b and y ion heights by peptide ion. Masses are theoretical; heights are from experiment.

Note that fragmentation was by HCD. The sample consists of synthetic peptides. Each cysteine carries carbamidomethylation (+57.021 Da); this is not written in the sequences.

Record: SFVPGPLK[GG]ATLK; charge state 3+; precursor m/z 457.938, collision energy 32
147.113(200) (y1+)
235.108(590) (b2+)
260.197(150) (y2+)
334.176(60) (b3+)
361.245(40) (y3+)
432.282(110) (y4+)
442.782(280) (y7++)
471.293(90) (y8++)
488.250(30) (b5+)
519.819(1000) (y9++)
569.353(110) (y10++)
674.420(160) (y5+)
787.504(90) (y6+)
884.556(150) (y7+)
941.578(300) (y8+)
1038.631(40) (y9+)

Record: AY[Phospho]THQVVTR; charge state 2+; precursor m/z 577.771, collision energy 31
175.119(270) (y1+)
276.167(310) (y2+)
315.074(440) (b2+)
370.214(510) (y6++)
375.235(460) (y3+)
416.122(190) (b3+)
420.738(700) (y7++)
474.303(610) (y4+)
542.253(380) (y8++)
553.181(280) (b4+)
602.362(1000) (y5+)
681.239(310) (b5+)
739.421(520) (y6+)
780.308(240) (b6+)
840.469(370) (y7+)
879.376(180) (b7+)

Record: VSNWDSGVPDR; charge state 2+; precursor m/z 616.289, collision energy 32
175.119(270) (y1+)
187.108(130) (b2+)
290.146(30) (y2+)
301.151(100) (b3+)
387.199(850) (y3+)
466.217(20) (y8++)
486.267(60) (y4+)
487.230(40) (b4+)
543.289(320) (y5+)
602.257(20) (b5+)
630.321(850) (y6+)
745.348(1000) (y7+)
845.379(10) (b8+)
931.427(400) (y8+)
942.432(10) (b9+)
1045.470(190) (y9+)
1132.502(210) (y10+)

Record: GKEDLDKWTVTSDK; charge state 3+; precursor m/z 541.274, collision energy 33
147.113(400) (y1+)
186.124(590) (b2+)
262.140(250) (y2+)
315.166(180) (b3+)
349.172(330) (y3+)
418.711(50) (y7++)
430.193(180) (b4+)
450.219(740) (y4+)
482.759(150) (y8++)
486.743(130) (b8++)
537.267(70) (b9++)
540.272(60) (y9++)
543.277(140) (b5+)
549.288(490) (y5+)
586.801(20) (b10++)
596.814(170) (y10++)
650.336(1000) (y6+)
654.328(250) (y11++)
658.304(300) (b6+)
680.841(20) (b12++)
718.849(670) (y12++)
738.354(70) (b13++)
786.399(260) (b7+)
836.415(510) (y7+)
964.510(70) (y8+)
972.479(30) (b8+)
1073.526(40) (b9+)
1079.537(70) (y9+)

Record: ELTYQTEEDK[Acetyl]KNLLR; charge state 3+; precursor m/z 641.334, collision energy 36
175.119(690) (y1+)
243.134(380) (b2+)
288.203(360) (y2+)
322.216(20) (y5++)
344.182(80) (b3+)
401.287(350) (y3+)
407.269(660) (y6++)
464.782(190) (y7++)
515.330(1000) (y4+)
529.304(250) (y8++)
593.825(200) (y9++)
643.425(740) (y5+)
644.349(690) (y10++)
708.378(180) (y11++)
789.910(190) (y12++)
813.531(660) (y6+)
840.434(130) (y13++)
928.557(510) (y7+)
1057.600(560) (y8+)
1186.643(390) (y9+)
1287.690(530) (y10+)
1415.749(80) (y11+)

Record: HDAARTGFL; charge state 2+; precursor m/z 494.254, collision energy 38
132.102(100) (y1+)
253.093(410) (b2+)
276.138(30) (b5++)
279.170(50) (y2+)
324.130(20) (b3+)
355.172(30) (b7++)
395.167(20) (b4+)
428.707(30) (b8++)
437.239(10) (y4+)
593.341(30) (y5+)
664.378(120) (y6+)
709.338(30) (b7+)
735.415(760) (y7+)
850.442(1000) (y8+)

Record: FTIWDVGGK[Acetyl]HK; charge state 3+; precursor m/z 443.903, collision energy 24
147.113(30) (y1+)
249.123(320) (b2+)
284.172(50) (y2+)
284.664(80) (y5++)
334.198(180) (y6++)
391.711(80) (y7++)
454.277(10) (y3+)
484.751(800) (y8++)
511.299(80) (y4+)
541.293(1000) (y9++)
568.320(480) (y5+)
591.817(540) (y10++)
592.298(240) (b10++)
663.314(90) (b5+)
667.389(230) (y6+)
782.416(460) (y7+)
968.495(220) (y8+)

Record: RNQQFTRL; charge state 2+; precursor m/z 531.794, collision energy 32
132.102(150) (y1+)
264.138(70) (b4++)
271.151(70) (b2+)
288.203(180) (y2+)
337.672(70) (b5++)
388.196(260) (b6++)
389.251(90) (y3+)
399.210(230) (b3+)
453.743(110) (y7++)
466.246(1000) (b7++)
527.268(660) (b4+)
536.319(180) (y4+)
664.378(180) (y5+)
674.337(740) (b5+)
775.385(700) (b6+)
792.436(450) (y6+)
906.479(680) (y7+)

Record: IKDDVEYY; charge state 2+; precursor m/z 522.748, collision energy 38
182.081(1000) (y1+)
242.186(30) (b2+)
345.145(200) (y2+)
357.213(140) (b3+)
472.240(190) (b4+)
571.309(130) (b5+)
700.351(200) (b6+)
863.415(30) (b7+)